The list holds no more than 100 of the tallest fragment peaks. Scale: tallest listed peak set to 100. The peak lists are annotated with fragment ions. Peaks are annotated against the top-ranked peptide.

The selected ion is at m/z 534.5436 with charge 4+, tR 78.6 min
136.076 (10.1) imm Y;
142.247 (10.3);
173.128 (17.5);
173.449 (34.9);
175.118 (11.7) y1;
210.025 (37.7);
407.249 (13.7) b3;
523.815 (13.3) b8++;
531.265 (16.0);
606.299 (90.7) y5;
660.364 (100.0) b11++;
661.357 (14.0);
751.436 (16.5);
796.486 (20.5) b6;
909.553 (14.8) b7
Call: RLHYLLLHTDGPLASSWR
Match confidence: 90%
Chemical formula: C98H151N29O25 | Calculated mass: 2134.1436 Da | Observed mass: 2134.145 Da | Termini: one end was not made by the enzyme | Residues the ladder does not order: R1-H3, Y4-L6, T9-G11, P12-L13, A14-W17

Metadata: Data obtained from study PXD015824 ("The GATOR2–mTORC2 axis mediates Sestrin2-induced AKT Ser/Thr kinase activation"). Organism(s): Homo sapiens. The study asks how Sestrin2 activates AKT in liver cells and whether it acts through GATOR2 and mTORC2. HepG2 cells were transduced with adenovirus expressing GFP (control) or Flag-Sestrin2, and Flag immunoprecipitates were analysed by LC-MS/MS to identify Sestrin2 interaction partners. The sample: strain: HepG2; material: cell lysate; extract: anti-Flag pull-down; time: 24 h after adenovirus. The digestion used trypsin. Peptides were fragmented with HCD and the spectra were recorded on Orbitrap Fusion.